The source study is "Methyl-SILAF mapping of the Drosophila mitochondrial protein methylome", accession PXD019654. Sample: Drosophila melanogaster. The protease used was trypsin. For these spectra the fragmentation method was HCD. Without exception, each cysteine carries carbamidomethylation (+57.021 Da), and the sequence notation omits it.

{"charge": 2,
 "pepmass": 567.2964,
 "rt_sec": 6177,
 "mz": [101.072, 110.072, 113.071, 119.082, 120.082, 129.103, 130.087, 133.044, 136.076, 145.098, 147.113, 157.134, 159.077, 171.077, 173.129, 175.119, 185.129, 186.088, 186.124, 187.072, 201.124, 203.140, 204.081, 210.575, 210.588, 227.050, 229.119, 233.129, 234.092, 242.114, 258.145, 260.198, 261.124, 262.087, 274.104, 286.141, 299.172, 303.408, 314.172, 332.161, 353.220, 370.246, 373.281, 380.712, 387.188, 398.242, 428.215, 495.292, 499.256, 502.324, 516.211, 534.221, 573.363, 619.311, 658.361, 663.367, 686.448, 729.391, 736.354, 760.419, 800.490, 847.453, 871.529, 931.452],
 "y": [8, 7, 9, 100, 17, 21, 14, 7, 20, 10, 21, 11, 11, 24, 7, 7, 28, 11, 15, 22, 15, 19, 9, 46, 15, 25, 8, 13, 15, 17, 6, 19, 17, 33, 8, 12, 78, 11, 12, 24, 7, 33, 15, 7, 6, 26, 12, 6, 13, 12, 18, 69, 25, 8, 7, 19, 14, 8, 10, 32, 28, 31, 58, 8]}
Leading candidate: LANVPYASDLA [0.99]
Mods: none
Chemical formula: C51H80N12O17
Precursor mass error: +1.6 ppm
Bond coverage: 7 of 10
From protein: AT02348p (UQCR-C2, Q9VV75)
Observed mass: 1132.578 Da
Order taken from the database: L1-A2, S8-D9, L10-A11
Assigned peaks:
y2+ +LA 203.140
y7+ 736.354
b2+ +LA 185.129
b3+ +N 299.172
b4+ +V 398.242
b5+ +P 495.292
b6+ +Y 658.361
b7+ +A 729.391
b9+ +SD 931.452
y4-H2O+ 387.188
a2+ 157.134
a4+ 370.246
immonium Y 136.076